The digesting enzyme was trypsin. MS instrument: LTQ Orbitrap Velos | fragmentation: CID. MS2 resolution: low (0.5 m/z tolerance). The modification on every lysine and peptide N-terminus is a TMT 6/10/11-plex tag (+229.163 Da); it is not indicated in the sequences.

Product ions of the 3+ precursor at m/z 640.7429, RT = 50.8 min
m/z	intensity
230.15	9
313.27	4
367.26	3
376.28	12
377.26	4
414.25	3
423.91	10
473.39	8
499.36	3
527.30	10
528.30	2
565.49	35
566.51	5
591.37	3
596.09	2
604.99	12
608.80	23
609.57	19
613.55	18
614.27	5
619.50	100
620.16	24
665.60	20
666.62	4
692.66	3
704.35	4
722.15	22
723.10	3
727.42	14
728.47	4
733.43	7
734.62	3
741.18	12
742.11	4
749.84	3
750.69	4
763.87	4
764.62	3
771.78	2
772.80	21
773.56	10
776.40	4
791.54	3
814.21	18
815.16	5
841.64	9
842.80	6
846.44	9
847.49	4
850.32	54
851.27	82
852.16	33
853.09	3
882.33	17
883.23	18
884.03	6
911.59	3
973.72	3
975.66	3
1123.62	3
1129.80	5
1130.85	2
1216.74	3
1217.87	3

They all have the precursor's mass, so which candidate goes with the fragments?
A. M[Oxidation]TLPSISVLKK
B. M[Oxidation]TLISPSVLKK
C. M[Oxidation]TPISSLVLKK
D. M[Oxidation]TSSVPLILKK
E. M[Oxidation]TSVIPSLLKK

Option B. Totals of matched b and y ions: 12 for A, 18 for B, 10 for C, 9 for D and 9 for E.

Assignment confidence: very strong
Fragment ions:
ion	m/z
y(2)²⁺	367.26
y(1)	376.28
y(3)²⁺	423.91
y(4)²⁺	473.39
y(6)²⁺	565.49
b(3)	591.37
y(7)²⁺	608.80
y(8)²⁺	665.60
b(4)	704.35
y(9)²⁺	722.15
y(2)	733.43
y(2) iso1	734.62
y(10)²⁺ or b(10)²⁺	772.80
b(5)	791.54
y(3)	846.44
y(3) iso1	847.49
b(7)	975.66
y(6)	1129.80
y(6) iso1	1130.85
y(7)	1216.74
y(7) iso1	1217.87